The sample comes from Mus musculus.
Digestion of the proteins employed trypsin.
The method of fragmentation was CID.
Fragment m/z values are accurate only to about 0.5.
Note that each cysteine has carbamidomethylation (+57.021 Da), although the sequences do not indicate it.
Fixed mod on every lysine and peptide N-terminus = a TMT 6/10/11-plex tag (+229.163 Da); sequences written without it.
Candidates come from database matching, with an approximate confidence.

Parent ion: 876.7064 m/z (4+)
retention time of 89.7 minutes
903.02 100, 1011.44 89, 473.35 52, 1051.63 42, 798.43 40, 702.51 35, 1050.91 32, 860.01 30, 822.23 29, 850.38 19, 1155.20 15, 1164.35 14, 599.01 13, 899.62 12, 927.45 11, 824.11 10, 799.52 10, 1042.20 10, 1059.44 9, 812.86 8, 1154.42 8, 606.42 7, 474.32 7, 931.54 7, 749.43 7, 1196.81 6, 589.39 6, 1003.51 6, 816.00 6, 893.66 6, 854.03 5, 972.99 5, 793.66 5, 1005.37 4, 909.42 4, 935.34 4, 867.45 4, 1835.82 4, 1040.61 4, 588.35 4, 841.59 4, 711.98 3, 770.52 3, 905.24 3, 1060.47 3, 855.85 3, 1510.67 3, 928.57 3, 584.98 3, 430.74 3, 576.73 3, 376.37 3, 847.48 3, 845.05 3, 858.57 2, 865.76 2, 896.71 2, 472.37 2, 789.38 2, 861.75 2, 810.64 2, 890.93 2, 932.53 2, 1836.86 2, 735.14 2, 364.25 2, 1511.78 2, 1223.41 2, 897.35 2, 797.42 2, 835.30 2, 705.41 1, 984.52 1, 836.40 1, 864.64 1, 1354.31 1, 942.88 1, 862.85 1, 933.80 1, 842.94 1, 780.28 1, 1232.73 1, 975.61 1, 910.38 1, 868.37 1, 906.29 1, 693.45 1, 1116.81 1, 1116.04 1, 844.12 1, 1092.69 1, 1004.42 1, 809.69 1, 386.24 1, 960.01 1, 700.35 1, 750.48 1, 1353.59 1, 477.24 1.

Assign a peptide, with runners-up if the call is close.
{"TVNSSAAAQHPEYLVSTDPEHLEPIDPK": "99%"}

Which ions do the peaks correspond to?
376.37 = y1, 473.35 = y2, 474.32 = y2 M+1, 588.35 = y3, 589.39 = y8++, 599.01 = b10++, 702.51 = y10++, 711.98 = b12++, 789.38 = b6, 798.43 = y5, 799.52 = y5 M+1, 822.23 = b21+++, 850.38 = b14++, 858.57 = y20+++, 860.01 = b22+++, 899.62 = b15++, 903.02 = b23+++, 909.42 = y6-H2O, 910.38 = y6-H2O M+1, 927.45 = y6, 928.57 = y6 M+1, 931.54 = b8, 932.53 = b8 M+1, 1011.44 = b26+++, 1040.61 = y7, 1050.91 = b18++, 1059.44 = b9, 1060.47 = b9 M+1, 1154.42 = y18++, 1164.35 = b20++

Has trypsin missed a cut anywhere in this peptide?
No missed cleavages.

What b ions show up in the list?
b6, b8, b9, b10, b12, b14, b15, b18, b20, b21, b22, b23 and b26.